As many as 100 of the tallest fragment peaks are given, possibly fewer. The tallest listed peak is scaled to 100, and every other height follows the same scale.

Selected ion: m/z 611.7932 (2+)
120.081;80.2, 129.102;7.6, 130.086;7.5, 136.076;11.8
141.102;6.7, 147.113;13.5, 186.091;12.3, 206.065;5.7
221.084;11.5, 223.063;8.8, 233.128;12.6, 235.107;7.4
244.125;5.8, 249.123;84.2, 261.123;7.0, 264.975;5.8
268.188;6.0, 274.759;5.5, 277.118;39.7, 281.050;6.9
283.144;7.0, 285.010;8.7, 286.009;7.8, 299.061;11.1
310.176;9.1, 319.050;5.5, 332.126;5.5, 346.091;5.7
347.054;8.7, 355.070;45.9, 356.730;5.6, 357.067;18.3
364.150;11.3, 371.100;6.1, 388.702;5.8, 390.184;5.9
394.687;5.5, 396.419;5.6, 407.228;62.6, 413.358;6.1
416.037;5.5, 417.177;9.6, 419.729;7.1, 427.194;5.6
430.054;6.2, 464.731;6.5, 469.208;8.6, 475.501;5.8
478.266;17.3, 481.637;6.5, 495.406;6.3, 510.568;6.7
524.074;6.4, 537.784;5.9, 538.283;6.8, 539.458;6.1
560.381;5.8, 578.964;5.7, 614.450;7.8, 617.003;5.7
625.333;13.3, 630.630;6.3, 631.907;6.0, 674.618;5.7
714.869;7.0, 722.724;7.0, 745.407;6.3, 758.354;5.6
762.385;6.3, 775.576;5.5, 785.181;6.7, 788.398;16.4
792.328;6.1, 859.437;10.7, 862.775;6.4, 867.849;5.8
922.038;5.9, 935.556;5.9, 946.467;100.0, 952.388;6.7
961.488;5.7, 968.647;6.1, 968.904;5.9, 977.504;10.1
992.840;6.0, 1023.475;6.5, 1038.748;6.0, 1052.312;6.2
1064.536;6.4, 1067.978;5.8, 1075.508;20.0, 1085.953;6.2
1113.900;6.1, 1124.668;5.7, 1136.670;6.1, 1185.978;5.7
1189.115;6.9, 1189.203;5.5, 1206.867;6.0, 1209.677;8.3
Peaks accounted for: [(147.113, "y1"), (310.176, "y2"), (407.228, "y3"), (478.266, "y4"), (625.333, "y5"), (788.398, "y6"), (859.437, "y7"), (946.467, "y8"), (1075.508, "y9"), (277.118, "b2"), (364.150, "b3"), (129.102, "y1-H2O"), (130.086, "y1-NH3"), (464.731, "y8-H2O^2"), (417.177, "b4-H2O"), (249.123, "a2"), (233.128, "internal PY-CO"), (235.107, "internal AY"), (261.123, "internal PY"), (469.208, "internal SAYF"), (120.081, "Imm-F"), (136.076, "Imm-Y")]
Best match: FESAYFAPYK
Confidence: confident, 99%
Modified residues: none | Chemical formula: C61H79N11O16 | Theoretical neutral mass: 1221.5706 Da | Explained intensity: 50% | Protein match: Acetyl-coenzyme A synthetase (CHLRE_07g353450v5, A8JFR9) | Organism: Chlamydomonas reinhardtii | Measured neutral mass: 1221.572 Da | Order not shown by the fragments: none

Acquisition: Biological source: Chlamydomonas reinhardtii. Recorded for this sample: material: soluble secretome of mating gametes; extract: SDS-PAGE gel slice, tryptic digest. The sample was digested using trypsin. The experiment used Orbitrap Fusion as its mass spectrometer.